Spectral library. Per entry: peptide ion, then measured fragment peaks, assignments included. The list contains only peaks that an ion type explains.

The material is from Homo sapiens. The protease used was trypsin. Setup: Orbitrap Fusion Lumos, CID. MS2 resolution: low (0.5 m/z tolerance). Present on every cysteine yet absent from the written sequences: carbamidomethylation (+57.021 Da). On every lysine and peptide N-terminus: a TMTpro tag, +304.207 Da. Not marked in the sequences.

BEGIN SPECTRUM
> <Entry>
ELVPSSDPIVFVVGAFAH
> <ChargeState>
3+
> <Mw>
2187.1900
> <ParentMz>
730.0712
374.24: 17 <y3>
375.22: 3 <y3+i>
445.31: 25 <y4>
446.37: 5 <y4+i>
502.24: 47 <y5>
503.28: 9 <y5+i>
547.46: 3 <b2>
565.49: 16 <b8²⁺>
579.14: 36 <y11²⁺>
601.41: 23 <y6>
602.39: 6 <y6+i>
621.82: 11 <b9²⁺>
646.39: 60 <b3>
647.33: 16 <b3+i>
671.39: 37 <b10²⁺>
700.27: 12 <y7>
701.24: 5 <y7+i>
772.25: 56 <y15²⁺>
794.95: 44 <b12²⁺>
830.45: 2 <b5>
844.28: 100 <b13²⁺>
847.40: 24 <y8>
848.45: 10 <y8+i>
872.79: 58 <b14²⁺>
907.88: 18 <b15²⁺>
917.44: 3 <b6>
946.44: 7 <y9>
982.03: 11 <b16²⁺>
1032.59: 17 <b7>
1033.68: 6 <b7+i>
1156.61: 9 <y11>
1157.65: 7 <y11+i>
END SPECTRUM
Probability: 99%